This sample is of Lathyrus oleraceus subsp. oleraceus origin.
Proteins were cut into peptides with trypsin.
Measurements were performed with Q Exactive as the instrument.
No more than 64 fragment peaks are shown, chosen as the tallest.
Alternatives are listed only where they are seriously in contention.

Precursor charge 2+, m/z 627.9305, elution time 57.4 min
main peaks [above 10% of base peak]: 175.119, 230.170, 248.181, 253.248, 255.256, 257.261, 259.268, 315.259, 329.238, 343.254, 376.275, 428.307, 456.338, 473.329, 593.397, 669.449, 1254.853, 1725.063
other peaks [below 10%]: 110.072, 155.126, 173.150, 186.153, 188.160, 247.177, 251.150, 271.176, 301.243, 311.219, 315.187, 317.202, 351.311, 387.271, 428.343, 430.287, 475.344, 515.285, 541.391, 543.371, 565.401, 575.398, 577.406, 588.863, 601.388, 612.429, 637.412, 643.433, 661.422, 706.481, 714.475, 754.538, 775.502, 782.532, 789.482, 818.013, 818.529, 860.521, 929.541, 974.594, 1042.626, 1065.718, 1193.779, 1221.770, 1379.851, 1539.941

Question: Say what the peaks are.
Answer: y1+ +K(tmt) (376.275), y2+ +P (473.329), y4+ +GI (643.433), y5+ +A (714.475), b1+ +(tmt)-V (329.238), b2+ +V (428.307), b3+ +I (541.391), b4+ +A (612.429), b5+ +G (669.449), b6+ +I (782.532), a1+ (301.243), a6+ (754.538), prec+ (1254.853), cleaved tag (230.170)

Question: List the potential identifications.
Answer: (tmt)-VVIAGIPK(tmt) (confident)

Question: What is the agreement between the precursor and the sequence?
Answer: m/z calculated: 627.9311. Resulting error: -1.0 ppm.